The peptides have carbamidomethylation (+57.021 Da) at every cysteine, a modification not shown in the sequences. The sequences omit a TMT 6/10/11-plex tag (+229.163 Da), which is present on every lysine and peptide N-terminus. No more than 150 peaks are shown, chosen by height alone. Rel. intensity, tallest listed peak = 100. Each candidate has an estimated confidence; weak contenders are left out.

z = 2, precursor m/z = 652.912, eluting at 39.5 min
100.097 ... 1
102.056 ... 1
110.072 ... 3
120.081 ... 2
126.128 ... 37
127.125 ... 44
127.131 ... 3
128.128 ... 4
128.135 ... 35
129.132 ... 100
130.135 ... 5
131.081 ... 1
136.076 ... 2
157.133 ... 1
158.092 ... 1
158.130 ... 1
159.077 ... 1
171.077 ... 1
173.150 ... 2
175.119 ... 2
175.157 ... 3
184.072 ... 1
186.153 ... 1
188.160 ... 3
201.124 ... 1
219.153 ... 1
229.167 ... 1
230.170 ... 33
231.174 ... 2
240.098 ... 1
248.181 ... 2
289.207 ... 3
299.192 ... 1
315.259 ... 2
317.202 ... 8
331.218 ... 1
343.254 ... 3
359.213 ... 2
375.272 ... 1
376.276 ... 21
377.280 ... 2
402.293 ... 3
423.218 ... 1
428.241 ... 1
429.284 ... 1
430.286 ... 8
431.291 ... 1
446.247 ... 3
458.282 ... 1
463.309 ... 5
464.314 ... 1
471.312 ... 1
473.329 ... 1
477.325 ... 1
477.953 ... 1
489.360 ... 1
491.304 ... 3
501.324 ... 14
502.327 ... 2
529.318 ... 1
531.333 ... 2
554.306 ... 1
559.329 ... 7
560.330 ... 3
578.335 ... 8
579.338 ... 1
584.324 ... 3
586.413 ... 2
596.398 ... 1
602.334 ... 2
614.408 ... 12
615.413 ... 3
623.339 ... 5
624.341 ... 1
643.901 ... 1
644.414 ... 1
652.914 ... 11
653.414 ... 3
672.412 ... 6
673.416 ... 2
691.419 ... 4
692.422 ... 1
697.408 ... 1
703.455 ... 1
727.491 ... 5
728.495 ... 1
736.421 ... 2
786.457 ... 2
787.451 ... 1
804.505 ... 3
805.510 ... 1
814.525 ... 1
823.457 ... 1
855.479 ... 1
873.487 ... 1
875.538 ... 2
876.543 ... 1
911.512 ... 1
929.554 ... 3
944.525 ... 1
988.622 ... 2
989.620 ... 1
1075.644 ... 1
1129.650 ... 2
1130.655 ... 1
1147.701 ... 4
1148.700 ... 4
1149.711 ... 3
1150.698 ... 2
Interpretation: SLALISDK
Assignment confidence: 0.99
Mods: only the fixed ones
Calculated monoisotopic mass: 1303.8117 Da
Bonds covered: 7 of 7
Protein match: Testis-expressed protein 12 (tex12, A0AB32T1T8)
Residues: 113-120
Species: Danio rerio
What each peak is: 126.128: reporter, 127.125: reporter, 127.131: reporter, 128.128: reporter, 128.135: reporter, 129.132: reporter, 130.135: reporter, 201.124: int IS, 230.170: tag ion, 231.174: tag ion 13C, 289.207: a1+, 317.202: b1+, 376.276: y1+, 377.280: y1+ 13C, 402.293: a2+, 430.286: b2+, 431.291: b2+ 13C, 473.329: a3+, 491.304: y2+, 501.324: b3+, 502.327: b3+ 13C, 578.335: y3+, 579.338: y3+ 13C, 586.413: a4+, 596.398: b4-H2O+, 614.408: b4+, 615.413: b4+ 13C, 652.914: prec++, 653.414: prec++ 13C, 691.419: y4+, 692.422: y4+ 13C, 727.491: b5+, 728.495: b5+ 13C, 804.505: y5+, 805.510: y5+ 13C, 814.525: b6+, 875.538: y6+, 876.543: y6+ 13C, 929.554: b7+, 988.622: y7+, 989.620: y7+ 13C

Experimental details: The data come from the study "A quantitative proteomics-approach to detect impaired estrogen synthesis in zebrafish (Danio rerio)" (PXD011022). The sample was obtained from Danio rerio. The sample: material: testis; time: 21 days exposure. enzyme=trypsin. Mass spectrometer: Q Exactive.